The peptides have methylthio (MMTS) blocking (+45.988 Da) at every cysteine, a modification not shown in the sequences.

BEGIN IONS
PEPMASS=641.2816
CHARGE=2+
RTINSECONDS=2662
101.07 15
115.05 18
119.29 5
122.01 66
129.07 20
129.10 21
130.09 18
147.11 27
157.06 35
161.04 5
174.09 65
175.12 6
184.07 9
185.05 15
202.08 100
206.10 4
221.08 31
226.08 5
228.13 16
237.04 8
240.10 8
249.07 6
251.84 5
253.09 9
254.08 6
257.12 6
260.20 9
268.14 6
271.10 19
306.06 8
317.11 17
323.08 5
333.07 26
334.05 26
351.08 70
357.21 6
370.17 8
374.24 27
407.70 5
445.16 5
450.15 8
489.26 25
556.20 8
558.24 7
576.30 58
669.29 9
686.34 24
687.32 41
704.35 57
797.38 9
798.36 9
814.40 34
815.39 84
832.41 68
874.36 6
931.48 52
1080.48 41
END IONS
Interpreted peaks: 147.11: y1 +K, 260.20: y2 +L, 374.24: y3 +N, 489.26: y4 +D, 576.30: y5 +S, 704.35: y6 +Q, 832.41: y7 +Q, 931.48: y8 +V, 1080.48: y9 +C, 202.08: b2 +NS, 351.08: b3 +C, 450.15: b4 +V, 129.10: y1-H2O, 130.09: y1-NH3, 357.21: y3-NH3, 686.34: y6-H2O, 687.32: y6-NH3, 814.40: y7-H2O, 815.39: y7-NH3, 407.70: y7-H2O 2+, 184.07: b2-H2O, 185.05: b2-NH3, 333.07: b3-H2O, 334.05: b3-NH3, 174.09: a2, 323.08: a3, 221.08: internal-CV-CO, 228.13: internal-VQ, 237.04: internal-SC, 249.07: internal-CV, 257.12: internal-QQ, 317.11: internal-SDN, 445.16: internal-QSDN, 101.07: imm(Q)
Best candidate: NSCVQQSDNLK
Estimated probability: 99%
Calculated monoisotopic mass: 1280.5489 Da | Share of listed intensity explained: 79% | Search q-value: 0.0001 | Protein: PHD finger protein 3 (PHF3, Q92576) | Residues: 1707-1717 | Organism: Homo sapiens

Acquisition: Sample organism: Homo sapiens. Sample conditions: strain: HEK293T; material: cells (anti-FLAG immunoprecipitate); time: 48 h after transfection; extract: glycine eluate, trypsin digest. Proteolysis was carried out with trypsin. Acquisition: HCD on Q Exactive.